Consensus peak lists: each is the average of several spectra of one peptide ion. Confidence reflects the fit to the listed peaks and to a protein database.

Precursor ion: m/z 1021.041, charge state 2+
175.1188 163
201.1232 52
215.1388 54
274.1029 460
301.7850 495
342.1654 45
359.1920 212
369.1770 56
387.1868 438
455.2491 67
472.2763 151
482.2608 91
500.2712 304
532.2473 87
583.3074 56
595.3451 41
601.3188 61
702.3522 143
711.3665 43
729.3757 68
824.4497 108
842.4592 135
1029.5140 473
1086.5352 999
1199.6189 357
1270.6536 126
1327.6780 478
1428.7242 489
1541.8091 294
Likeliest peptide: TGDIILTGALGPMVAVNAGDR
Estimated probability: 0.99
Mods: none
Formula: C87H149N25O29S
Theoretical neutral mass: 2040.0674 Da
Explained intensity: 86%
Backbone bonds with an ion: 12 of 20
Protein match: 2-keto-4-pentenoate hydratase (mhpD, P77608)
Residues: 224-244
Taxon: Escherichia coli
Stretches of unproven order: T1-D3, P12-V14, A15-V16, N17-D20
Ions assigned:
1086.54  y11
1428.72  y15
1327.68  y14
1029.51  y10
274.10  b3
387.19  b4
1199.62  y12
500.27  b5
1541.81  y16
359.19  a4
175.12  y1
472.28  a5
702.35  y7
842.46  b9
1270.65  y13
824.45  b9-H2O
482.26  b5-H2O
532.25  y5
369.18  b4-H2O
215.14  internal-LT
595.35  b6-H2O

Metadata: The sample was taken from Escherichia coli. Which fragmentation method? HCD.